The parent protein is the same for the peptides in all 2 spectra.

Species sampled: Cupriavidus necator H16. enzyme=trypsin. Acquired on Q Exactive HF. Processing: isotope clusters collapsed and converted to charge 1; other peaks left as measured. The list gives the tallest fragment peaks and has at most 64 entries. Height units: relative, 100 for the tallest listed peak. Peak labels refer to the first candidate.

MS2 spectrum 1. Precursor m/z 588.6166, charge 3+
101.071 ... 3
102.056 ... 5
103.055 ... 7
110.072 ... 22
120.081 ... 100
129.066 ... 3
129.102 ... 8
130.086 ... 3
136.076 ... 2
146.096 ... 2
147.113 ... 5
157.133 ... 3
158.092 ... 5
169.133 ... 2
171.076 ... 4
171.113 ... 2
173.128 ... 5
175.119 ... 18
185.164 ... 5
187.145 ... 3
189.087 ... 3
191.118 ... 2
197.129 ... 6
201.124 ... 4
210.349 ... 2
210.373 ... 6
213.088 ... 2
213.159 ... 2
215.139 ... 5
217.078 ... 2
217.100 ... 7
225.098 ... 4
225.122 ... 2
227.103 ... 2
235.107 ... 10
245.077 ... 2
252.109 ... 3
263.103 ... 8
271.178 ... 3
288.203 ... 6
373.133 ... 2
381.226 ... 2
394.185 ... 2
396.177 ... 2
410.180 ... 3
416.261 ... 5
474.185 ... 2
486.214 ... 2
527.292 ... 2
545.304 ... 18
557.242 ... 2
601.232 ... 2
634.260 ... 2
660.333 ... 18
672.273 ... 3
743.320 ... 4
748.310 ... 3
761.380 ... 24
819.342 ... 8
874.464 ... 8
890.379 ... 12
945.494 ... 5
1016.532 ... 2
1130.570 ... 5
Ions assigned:
mz,ion
175.12,y1 +R
288.20,y2 +I
416.26,y3 +Q
545.30,y4 +E
660.33,y5 +D
761.38,y6 +T
874.46,y7 +L
945.49,y8 +A
1016.53,y9 +A
1130.57,y10 +N
263.10,b2 +FD
634.26,b5 +FSH
748.31,b6 +N
819.34,b7 +A
410.18,b7++
890.38,b8 +A
158.09,y1-NH3
271.18,y2-NH3
527.29,y4-H2O
235.11,a2
187.15,internal LT-CO
197.13,internal LT-H2O
215.14,internal LT
225.10,internal SH
245.08,internal DE
252.11,internal HN
373.13,internal DEQ
394.19,internal HNAA
474.19,internal TDEQ
101.07,imm Q
102.06,imm E
110.07,imm H
120.08,imm F
ID: FDFSHNAALTDEQIR
Probability: 99%

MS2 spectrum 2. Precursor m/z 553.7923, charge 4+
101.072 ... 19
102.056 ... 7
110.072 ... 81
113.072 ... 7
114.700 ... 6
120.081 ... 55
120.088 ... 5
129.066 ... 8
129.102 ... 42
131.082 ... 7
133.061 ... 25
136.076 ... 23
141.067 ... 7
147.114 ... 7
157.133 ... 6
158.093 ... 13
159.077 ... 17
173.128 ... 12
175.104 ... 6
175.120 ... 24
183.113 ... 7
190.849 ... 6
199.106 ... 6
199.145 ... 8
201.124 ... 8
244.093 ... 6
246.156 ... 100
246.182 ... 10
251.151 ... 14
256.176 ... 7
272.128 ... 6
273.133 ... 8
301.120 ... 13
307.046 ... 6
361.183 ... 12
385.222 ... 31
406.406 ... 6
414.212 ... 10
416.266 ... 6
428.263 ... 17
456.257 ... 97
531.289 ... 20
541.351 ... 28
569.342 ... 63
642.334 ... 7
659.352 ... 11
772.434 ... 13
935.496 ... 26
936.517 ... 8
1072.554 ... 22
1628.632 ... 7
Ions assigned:
mz,ion
175.12,y1 +R
246.16,y2 +A
361.18,y3 +D
531.29,y5 +GL
659.35,y6 +Q
772.43,y7 +L
935.50,y8 +Y
1072.55,y9 +H
256.18,b2 +RV
385.22,b3 +E
456.26,b4 +A
569.34,b5 +I
158.09,y1-NH3
120.08,b2-NH3++
428.26,a4
541.35,a5
131.08,internal TG-CO
141.07,internal TG-H2O
159.08,internal TG
251.15,internal LH
414.21,internal LHY
101.07,imm Q
102.06,imm E
110.07,imm H
136.08,imm Y
ID: RVEAITGDNALHYLQGLDAR
Probability: 99%

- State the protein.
  Alanine--tRNA ligase (alaS, Q0K823).

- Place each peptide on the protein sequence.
  FDFSHNAALTDEQIR (596-610), RVEAITGDNALHYLQGLDAR (693-712).

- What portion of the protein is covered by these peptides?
  The sequence coverage is 35 of 874 residues, equal to 4%.